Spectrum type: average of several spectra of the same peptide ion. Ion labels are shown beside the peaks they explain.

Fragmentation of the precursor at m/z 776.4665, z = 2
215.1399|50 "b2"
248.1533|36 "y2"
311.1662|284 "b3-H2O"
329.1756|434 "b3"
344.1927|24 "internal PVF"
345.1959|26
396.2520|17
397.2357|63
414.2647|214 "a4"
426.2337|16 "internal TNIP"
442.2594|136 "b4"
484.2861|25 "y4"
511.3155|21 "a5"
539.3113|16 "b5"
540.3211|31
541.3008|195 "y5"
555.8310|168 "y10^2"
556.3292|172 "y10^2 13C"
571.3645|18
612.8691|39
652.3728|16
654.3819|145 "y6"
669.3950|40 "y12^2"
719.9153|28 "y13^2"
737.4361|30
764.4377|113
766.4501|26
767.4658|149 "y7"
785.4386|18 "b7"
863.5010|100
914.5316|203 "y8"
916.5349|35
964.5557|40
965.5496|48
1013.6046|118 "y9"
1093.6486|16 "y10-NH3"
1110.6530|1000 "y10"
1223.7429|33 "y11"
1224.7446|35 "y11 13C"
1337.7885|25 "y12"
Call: LTNIPVFLIGHVTK
Match probability: 99%
PTMs: none; Chemical formula: C74H122N18O18; Monoisotopic mass: 1550.9184 Da; Cleavages seen: 11 of 13; Residues the ladder does not order: H11-V12, T13-K14

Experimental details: The sample material stems from Zea mays. Peptides were fragmented with CID.